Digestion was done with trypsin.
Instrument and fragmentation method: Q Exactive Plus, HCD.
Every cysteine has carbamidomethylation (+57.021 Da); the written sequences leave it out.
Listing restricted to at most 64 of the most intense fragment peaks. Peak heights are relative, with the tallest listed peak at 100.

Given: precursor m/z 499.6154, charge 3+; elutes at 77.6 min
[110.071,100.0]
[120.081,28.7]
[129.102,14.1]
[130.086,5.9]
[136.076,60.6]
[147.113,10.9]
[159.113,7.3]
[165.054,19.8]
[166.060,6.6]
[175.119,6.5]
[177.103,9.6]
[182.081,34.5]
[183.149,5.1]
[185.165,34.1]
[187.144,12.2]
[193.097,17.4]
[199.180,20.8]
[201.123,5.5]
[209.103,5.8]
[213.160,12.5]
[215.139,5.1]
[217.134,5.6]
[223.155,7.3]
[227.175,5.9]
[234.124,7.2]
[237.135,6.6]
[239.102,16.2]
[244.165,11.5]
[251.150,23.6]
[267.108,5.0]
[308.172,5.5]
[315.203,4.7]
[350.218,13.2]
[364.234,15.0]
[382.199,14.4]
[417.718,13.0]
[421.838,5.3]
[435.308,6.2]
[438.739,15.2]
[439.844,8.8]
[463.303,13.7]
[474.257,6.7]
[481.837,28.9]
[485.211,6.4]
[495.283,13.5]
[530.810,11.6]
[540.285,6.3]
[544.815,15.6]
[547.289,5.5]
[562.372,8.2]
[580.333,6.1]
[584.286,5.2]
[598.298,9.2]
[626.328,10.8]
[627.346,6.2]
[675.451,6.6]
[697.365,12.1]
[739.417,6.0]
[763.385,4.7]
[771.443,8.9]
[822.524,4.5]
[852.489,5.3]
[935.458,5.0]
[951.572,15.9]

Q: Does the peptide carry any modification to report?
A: No, there is none to report.

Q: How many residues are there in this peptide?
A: 13 residues in total.

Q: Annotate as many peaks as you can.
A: {"182.081": "y1 +Y", "239.102": "y2 +G", "935.458": "y8", "213.160": "b2 +VL", "463.303": "b4 +LH", "562.372": "b5 +V", "675.451": "b6 +L", "822.524": "b7 +F", "951.572": "b8 +E", "544.815": "b9++ +H", "580.333": "b10++ +A", "185.165": "a2", "435.308": "a4", "199.180": "internal-LL-CO", "209.103": "internal-HA", "223.155": "internal-LH-CO", "227.175": "internal-LL", "237.135": "internal-HV", "251.150": "internal-LH", "267.108": "internal-EH", "308.172": "internal-HAV", "350.218": "internal-LHV", "364.234": "internal-LLH", "485.211": "internal-FEHA", "110.071": "imm(H)", "120.081": "imm(F)", "136.076": "imm(Y)"}

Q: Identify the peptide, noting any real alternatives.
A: {"VLLHVLFEHAVGY": "99%"}

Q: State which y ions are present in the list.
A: y1, y2 and y8.

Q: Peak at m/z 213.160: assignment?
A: That's b2 at m/z 213.160, in other words the first 2 residues (VL), charge 1+.

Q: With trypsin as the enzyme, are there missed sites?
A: No missed cleavages.

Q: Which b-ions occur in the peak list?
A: b2, b4, b5, b6, b7, b8, b9 and b10.